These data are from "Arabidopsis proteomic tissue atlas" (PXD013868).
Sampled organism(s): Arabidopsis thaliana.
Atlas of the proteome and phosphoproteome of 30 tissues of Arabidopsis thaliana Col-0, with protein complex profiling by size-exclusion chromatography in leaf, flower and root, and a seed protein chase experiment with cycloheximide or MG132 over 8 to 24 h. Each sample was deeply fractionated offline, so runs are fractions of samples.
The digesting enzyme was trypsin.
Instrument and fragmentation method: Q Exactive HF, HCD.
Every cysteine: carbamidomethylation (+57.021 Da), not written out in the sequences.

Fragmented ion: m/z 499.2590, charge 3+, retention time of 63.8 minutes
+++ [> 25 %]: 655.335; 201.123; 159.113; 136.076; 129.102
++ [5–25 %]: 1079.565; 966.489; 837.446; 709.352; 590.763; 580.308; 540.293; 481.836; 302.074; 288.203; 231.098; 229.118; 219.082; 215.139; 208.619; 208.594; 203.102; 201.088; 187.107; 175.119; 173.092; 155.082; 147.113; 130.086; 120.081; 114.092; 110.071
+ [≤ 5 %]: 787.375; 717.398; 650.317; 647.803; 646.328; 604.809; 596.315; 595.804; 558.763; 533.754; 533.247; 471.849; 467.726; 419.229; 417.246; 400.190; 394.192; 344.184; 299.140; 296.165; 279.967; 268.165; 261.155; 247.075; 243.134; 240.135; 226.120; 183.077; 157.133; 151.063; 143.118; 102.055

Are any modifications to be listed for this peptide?
No modification to report.

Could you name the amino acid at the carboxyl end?
Arginine [R].

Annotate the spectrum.
175.12 y1 +R
288.20 y2 +I
417.25 y3 +E
580.31 y4 +Y
709.35 y5 +E
837.45 y6 +K
419.23 y6^2
966.49 y7 +E
1079.57 y8 +L
540.29 y8^2
604.81 y9^2 +E
655.34 y10^2 +T
187.11 b2 +SV
595.80 y9-H2O^2
646.33 y10-H2O^2
159.11 a2
201.12 int(VT)
203.10 int(TE-CO)
215.14 int(EL-CO)
231.10 int(TE)
243.13 int(EL)
344.18 int(TEL)
102.06 imm(E)
136.08 imm(Y)

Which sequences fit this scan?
{"SVTELEKEYEIR": 0.99}

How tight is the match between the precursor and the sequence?
Taking 499.2595 as the calculated m/z, the error equals -0.9 ppm.

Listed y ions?
y1, y2, y3, y4, y5, y6, y7, y8, y9 and y10.